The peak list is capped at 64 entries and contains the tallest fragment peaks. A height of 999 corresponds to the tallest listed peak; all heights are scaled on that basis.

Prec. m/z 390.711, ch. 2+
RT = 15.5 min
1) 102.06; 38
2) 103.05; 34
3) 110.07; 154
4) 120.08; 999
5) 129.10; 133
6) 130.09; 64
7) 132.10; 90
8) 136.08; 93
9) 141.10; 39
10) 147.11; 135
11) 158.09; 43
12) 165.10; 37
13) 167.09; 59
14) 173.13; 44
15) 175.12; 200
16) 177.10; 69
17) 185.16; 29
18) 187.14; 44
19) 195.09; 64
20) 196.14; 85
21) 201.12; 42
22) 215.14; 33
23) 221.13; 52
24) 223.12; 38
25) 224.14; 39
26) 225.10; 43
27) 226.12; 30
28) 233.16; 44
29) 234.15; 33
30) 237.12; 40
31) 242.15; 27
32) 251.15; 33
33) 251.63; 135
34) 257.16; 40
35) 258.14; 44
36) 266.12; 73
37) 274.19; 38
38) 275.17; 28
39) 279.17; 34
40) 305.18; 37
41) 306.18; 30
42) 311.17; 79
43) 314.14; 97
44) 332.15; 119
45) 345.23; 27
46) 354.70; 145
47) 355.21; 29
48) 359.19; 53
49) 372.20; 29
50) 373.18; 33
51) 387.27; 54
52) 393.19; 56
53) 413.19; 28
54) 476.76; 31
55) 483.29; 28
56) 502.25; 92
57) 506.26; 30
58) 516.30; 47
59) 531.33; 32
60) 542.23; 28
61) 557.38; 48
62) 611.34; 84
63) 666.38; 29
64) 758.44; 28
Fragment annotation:
y1 132.10
y2 279.17
b2 195.09
b3 332.15
b4++ 223.12
b5 502.25
b5++ 251.63
b3-H2O 314.14
a2 167.09
int. HL 251.15
immonium H 110.07
immonium F 120.08
Peptide: HGHLGFL
ID confidence: 90%
Modifications: none | Molecular formula: C37H53N11O8 | Matched intensity: 42% | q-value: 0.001 | Neutral mass: 779.407 Da | Peptide ends: one end was not made by the enzyme | Order not fixed by the main ion series: H1-G2

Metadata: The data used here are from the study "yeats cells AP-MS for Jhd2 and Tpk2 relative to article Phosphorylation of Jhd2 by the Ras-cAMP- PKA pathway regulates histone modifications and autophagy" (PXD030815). Species of origin: Saccharomyces cerevisiae. Protease: trypsin. Setup: Q Exactive HF, HCD.